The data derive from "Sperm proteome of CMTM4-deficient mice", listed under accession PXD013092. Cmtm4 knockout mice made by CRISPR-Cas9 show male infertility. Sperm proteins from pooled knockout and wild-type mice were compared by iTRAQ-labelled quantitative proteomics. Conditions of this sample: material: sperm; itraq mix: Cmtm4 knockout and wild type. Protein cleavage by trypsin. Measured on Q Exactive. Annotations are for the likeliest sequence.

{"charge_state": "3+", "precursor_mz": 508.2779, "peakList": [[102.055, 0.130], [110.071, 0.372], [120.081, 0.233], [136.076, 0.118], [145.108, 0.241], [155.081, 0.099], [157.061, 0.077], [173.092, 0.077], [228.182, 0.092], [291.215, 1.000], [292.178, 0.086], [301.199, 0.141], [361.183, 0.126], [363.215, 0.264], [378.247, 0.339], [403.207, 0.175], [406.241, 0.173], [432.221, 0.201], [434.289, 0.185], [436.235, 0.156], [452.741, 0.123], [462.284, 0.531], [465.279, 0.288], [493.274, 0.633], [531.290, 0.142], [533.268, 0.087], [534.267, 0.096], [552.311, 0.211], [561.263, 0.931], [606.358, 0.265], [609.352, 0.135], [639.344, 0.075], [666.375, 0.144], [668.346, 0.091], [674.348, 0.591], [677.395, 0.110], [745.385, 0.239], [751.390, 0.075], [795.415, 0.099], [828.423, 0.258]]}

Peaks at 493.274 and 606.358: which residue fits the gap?
Peak-to-peak difference 113.084; matches leucine or isoleucine (L/I), residue mass 113.084.

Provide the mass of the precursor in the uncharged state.
1521.812 Da; that is (m/z − 1.00728) times 3.

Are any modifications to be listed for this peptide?
Yes, list an iTRAQ 4-plex tag on the N-terminus and an iTRAQ 4-plex tag on K12.

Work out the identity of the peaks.
y1 +K[iTRAQ4plex] at 291.22, y2 +D at 406.24, y3 +S at 493.27, y4 +L at 606.36, y5 +A at 677.40, b2 +[iTRAQ4plex]-SE at 361.18, b3 +A at 432.22, b4 +E at 561.26, b5 +L at 674.35, b6 +A at 745.39, b7-H2O at 828.42, a4 at 533.27, int(AT-H2O) at 155.08, int(AT) at 173.09, E immonium at 102.06, intact tag at 145.11

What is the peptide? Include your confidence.
[iTRAQ4plex]-SEAELATALSDK[iTRAQ4plex] (high, 99%)